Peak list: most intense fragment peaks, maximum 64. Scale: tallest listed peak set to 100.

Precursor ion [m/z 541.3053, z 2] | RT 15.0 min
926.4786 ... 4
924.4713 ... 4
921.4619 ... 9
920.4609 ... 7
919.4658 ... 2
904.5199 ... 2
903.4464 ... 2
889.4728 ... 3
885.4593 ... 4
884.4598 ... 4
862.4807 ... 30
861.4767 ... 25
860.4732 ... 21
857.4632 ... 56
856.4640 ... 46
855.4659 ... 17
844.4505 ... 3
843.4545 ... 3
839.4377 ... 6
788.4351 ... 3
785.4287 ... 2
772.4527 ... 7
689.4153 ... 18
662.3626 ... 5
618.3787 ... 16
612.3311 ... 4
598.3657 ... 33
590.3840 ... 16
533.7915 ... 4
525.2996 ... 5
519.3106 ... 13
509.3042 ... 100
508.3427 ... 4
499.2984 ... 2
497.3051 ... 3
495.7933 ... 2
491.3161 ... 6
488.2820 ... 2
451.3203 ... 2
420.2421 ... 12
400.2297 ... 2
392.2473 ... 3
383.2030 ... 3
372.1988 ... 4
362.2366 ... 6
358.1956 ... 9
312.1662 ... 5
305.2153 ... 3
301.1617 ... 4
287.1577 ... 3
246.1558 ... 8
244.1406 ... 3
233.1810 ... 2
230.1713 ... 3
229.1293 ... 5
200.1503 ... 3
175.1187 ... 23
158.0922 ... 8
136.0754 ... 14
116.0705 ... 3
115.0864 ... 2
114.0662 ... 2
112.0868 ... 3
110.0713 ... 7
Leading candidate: (+304.21)-DVVAM(+15.99)AR
Reliability: 99%
Next best: none in contention
Mods: a TMTpro tag on the N-terminus and oxidation on M5 | Chemical formula: C39[13C]7H81N11[15N]2O14S | Calculated mass: 1080.5922 Da | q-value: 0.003 | Order taken from the database: none
Ions assigned:
112.0868,Imm-R-NH3
158.0922,y1-NH3
175.1187,y1
229.1293,y2-NH3
246.1558,y2
305.2153,tag ion
392.2473,a1
400.2297,y4-CH4SO
420.2421,b1
491.3161,a2
499.2984,y5-CH4SO
509.3042,parent-CH4SO²⁺
519.3106,b2
590.3840,a3
598.3657,y6-CH4SO
618.3787,b3
662.3626,y6
689.4153,b4
772.4527,b5-CH4SO
889.4728,b6-H2O

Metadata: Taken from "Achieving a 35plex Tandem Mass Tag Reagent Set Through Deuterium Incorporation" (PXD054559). The sample under study is from Homo sapiens. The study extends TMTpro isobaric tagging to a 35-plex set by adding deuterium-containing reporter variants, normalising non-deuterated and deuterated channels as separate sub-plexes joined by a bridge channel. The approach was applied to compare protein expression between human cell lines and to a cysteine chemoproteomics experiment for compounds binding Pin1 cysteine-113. Recorded for this sample: material: cells. Proteins were cut into peptides with trypsin. Fragmentation method: HCD.